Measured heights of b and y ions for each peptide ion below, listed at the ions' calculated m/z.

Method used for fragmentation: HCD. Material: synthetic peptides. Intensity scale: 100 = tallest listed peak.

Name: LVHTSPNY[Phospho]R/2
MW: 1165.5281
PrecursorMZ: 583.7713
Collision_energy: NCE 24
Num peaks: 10
175.119 1 y1
350.219 19 b3
451.266 8 b4
477.695 100 y7^2+
527.229 6 y8^2+
538.298 5 b5
629.244 14 y4
716.276 18 y5
817.324 28 y6
954.383 6 y7

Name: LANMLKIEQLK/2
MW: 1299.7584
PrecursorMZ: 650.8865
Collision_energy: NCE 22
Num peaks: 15
147.113 11 y1
185.128 13 b2
260.197 12 y2
388.255 14 y3
517.298 21 y4
558.826 100 y9^2+
594.344 29 y10^2+
630.382 29 y5
671.391 21 b6
784.475 13 b7
913.518 13 b8
1041.576 11 b9
1116.645 16 y9
1154.660 17 b10
1187.682 2 y10

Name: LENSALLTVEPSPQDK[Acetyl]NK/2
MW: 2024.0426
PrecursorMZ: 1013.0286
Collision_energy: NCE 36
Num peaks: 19
147.113 2 y1
243.134 26 b2
261.156 10 y2
357.177 12 b3
431.261 32 y3
444.209 5 b4
515.246 18 b5
546.288 29 y4
628.330 8 b6
674.347 4 y5
771.400 100 y6
858.432 13 y7
955.484 80 y8
956.487 36 y17^2+
1084.527 14 y9
1183.595 12 y10
1284.643 15 y11
1397.727 9 y12
1510.811 2 y13

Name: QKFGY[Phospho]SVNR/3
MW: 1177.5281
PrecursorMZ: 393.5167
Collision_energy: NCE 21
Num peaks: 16
175.119 8 y1
194.619 5 y3^2+
238.135 11 y4^2+
289.162 100 y2
352.644 6 b5^2+
359.650 2 y5^2+
388.230 54 y3
396.160 3 b6^2+
404.229 2 b3
461.251 1 b4
461.695 30 y7^2+
475.262 77 y4
525.742 33 y8^2+
718.292 10 y5
775.313 22 y6
922.382 18 y7

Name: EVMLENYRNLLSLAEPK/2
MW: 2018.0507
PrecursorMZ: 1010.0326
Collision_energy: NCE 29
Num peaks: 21
147.113 9 y1
229.118 6 b2
244.166 100 y2
360.159 6 b3
373.208 8 y3
444.245 9 y4
557.329 4 y5
631.814 6 b10^2+
644.361 13 y6
688.356 5 b11^2+
709.394 5 y12^2+
731.872 6 b12^2+
830.457 4 y14^2+
895.977 11 y15^2+
1262.620 5 b10
1375.704 14 b11
1417.780 4 y12
1462.736 6 b12
1575.820 9 b13
1646.857 10 b14
1775.900 56 b15